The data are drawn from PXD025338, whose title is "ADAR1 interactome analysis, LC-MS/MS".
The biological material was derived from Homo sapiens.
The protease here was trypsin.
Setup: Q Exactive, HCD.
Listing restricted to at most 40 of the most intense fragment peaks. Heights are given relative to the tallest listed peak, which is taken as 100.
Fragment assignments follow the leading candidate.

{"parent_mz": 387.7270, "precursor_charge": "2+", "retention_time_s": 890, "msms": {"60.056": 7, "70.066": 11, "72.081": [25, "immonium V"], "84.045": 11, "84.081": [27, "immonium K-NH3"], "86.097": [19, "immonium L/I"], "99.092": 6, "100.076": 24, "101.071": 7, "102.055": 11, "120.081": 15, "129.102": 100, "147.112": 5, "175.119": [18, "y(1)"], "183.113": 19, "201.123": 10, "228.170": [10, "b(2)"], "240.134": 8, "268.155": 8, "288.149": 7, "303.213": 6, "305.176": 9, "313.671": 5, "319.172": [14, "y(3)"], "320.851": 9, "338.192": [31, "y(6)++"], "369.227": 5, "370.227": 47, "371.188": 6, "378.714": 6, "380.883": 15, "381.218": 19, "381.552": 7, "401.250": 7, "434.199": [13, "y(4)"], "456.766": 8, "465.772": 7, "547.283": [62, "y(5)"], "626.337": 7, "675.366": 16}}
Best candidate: VKLDGSR
Assignment confidence: 99%
Molecular formula: C32H59N11O11; Precursor mass error: -0.1 ppm; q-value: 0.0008; Protein match: Small ribosomal subunit protein eS7 (RPS7, P62081); Protein positions: 146-152; Species: Homo sapiens; Measured neutral mass: 773.439 Da